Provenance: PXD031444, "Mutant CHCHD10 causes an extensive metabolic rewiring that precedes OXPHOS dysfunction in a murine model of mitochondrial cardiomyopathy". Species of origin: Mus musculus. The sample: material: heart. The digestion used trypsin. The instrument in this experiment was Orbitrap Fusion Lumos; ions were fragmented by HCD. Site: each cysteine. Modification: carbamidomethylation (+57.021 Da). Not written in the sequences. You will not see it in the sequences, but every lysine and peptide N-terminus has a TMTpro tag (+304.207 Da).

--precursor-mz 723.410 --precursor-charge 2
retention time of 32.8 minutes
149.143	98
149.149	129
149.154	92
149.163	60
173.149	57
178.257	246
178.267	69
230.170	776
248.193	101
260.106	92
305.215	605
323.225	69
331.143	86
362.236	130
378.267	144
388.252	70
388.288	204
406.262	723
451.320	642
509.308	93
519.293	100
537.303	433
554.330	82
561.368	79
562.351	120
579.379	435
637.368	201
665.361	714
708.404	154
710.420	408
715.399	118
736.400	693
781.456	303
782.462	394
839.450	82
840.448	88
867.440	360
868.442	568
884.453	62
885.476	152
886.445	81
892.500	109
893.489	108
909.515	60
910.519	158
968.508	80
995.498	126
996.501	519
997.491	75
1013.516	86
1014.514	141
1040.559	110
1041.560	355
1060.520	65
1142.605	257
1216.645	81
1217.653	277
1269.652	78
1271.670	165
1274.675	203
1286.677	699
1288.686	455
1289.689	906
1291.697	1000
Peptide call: TMQAMQK (confident, 99%)
Modifications: only the fixed ones
Theoretical neutral mass: 1444.8027 Da
Share of listed intensity explained: 42%
Backbone bonds with an ion: 6 of 6
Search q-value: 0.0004
Protein match: Alpha-actinin-2 (Actn2, Q9JI91)
Protein positions: 312-318
Organism: Mus musculus
Ions assigned: 305.215: cleaved tag, 331.143: int. MQA, 378.267: a_1, 406.262: b_1, 451.320: y_1, 509.308: a_2, 519.293: b_2-H2O, 537.303: b_2, 561.368: y_2-H2O, 562.351: y_2-NH3, 579.379: y_2, 637.368: a_3, 665.361: b_3, 708.404: a_4, 710.420: y_3, 736.400: b_4, 781.456: y_4, 839.450: a_5, 840.448: a_5 iso1, 867.440: b_5, 909.515: y_5, 995.498: b_6, 1040.559: y_6